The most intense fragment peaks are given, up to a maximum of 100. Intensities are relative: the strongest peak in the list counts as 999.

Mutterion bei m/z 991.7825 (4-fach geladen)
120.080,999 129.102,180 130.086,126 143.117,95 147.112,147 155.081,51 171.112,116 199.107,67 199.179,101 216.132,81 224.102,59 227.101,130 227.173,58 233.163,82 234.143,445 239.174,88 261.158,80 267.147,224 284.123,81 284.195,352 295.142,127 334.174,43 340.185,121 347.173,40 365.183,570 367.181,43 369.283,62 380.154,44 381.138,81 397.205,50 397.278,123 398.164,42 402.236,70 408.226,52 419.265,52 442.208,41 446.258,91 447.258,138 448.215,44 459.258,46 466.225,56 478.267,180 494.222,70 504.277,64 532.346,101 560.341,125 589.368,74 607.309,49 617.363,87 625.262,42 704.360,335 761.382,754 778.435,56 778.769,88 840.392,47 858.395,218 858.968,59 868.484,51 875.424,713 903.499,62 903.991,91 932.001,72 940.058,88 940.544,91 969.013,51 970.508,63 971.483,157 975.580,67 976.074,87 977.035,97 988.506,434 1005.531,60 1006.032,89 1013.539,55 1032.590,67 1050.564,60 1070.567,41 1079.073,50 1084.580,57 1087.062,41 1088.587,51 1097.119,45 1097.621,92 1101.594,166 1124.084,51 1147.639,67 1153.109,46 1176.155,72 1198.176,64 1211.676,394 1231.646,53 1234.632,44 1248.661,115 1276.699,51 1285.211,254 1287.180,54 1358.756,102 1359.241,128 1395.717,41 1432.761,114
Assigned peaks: 120.080 = immonium F; 761.382 = y7+; 875.424 = y8+; 365.183 = y3+; 234.143 = y2+; 988.506 = y9+; 1211.676 = b25++; 284.195 = b3+; 704.360 = y6+; 1285.211 = b26++; 267.147 = internal FF-CO; 858.395 = y8-NH3+; 478.267 = y4+; 129.102 = y1-H2O+; 1101.594 = y10+; 971.483 = y9-NH3+; 147.112 = y1+; 447.258 = internal LLYG; 227.101 = internal PE; 295.142 = internal FF; 130.086 = y1-NH3+; 560.341 = b5+; 397.278 = b4+; 340.185 = internal PEI; 171.112 = b2+; 1248.661 = y11+; 199.179 = internal IL-CO; 532.346 = a5+; 143.117 = a2+; 1097.621 = b22++ M+1; 940.058 = b19++; 617.363 = b6+; 976.074 = b20++ M+1; 233.163 = internal FL-CO; 284.123 = internal GPE; 216.132 = y2-H2O+; 261.158 = internal FL; 589.368 = a6+; 1176.155 = b24++; 1032.590 = b21++; 199.107 = internal PE-CO; 1147.639 = b23++; 975.580 = b20++; 369.283 = a4+; 227.173 = internal IL; 408.226 = internal FFL; 868.484 = b9+; 155.081 = internal GP; 1276.699 = b26-NH3++; 397.205 = internal GPEI; 607.309 = y5+; 1097.119 = b22++; 334.174 = internal LYG; 398.164 = internal NGPE; 1395.717 = y12+; 442.208 = internal FFF; 347.173 = y3-H2O+
Peptide call: GILLYGPPGTGKTLIARAVANETGAFFFLINGPEIMSK [0.99]
Mods: none
Monoisotopic mass: 3963.1332 Da
Intensity explained: 78%
Protein match: Transitional endoplasmic reticulum ATPase (VCP, P55072)
Location: 240-277
Taxon: Homo sapiens
Order not shown by the fragments: G1-I2, P7-G9, T10-V19

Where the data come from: This sample is of Homo sapiens origin. enzyme=trypsin. Fragmented using HCD.